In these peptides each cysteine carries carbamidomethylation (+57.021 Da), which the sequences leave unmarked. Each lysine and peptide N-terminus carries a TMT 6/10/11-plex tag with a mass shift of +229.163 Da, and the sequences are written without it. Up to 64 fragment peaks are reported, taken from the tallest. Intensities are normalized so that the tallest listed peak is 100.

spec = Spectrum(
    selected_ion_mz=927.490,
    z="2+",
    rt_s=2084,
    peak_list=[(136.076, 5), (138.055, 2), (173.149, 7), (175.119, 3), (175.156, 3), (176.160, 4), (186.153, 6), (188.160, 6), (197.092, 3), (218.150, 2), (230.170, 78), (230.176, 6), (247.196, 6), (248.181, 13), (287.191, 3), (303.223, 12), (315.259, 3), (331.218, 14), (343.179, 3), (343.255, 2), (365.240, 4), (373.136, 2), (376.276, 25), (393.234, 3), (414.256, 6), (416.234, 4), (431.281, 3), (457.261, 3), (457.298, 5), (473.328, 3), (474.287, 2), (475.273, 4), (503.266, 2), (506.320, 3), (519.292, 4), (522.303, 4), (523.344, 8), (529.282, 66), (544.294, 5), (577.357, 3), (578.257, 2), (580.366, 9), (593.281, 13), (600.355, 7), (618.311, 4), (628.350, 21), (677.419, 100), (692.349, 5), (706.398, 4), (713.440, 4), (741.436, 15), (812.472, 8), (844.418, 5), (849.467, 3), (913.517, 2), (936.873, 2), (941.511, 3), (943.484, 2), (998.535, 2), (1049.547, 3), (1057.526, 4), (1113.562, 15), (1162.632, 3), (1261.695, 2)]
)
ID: TM(+15.99)DVIAEGDPGFK - confident
Formula: C76[13C]8H134N16[15N]2O26S; Theoretical neutral mass: 1852.9646 Da; Share of listed intensity explained: 73%; Bonds covered: 9 of 12; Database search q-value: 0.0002; Precursor neutral mass: 1852.965 Da
Peaks accounted for: 376.28: y1; 523.34: y2; 580.37: y3; 677.42: y4; 849.47: y6; 1049.55: y8; 1162.63: y9; 1261.70: y10; 331.22: b1; 593.28: b3; 692.35: b4; 506.32: y2-NH3; 416.23: y6-H2O(2+); 414.26: b2-CH4SO; 529.28: b3-CH4SO; 628.35: b4-CH4SO; 741.44: b5-CH4SO; 812.47: b6-CH4SO; 941.51: b7-CH4SO; 998.54: b8-CH4SO; 1113.56: b9-CH4SO; 303.22: a1; 373.14: internal AEGD; 230.17: cleaved tag

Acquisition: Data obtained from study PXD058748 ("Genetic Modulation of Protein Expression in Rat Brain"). Species of origin: Rattus norvegicus. Experimental condition: material: whole brain. Protein digestion was performed with trypsin. Mass spectrometer: Orbitrap Fusion. Fragmentation method: HCD.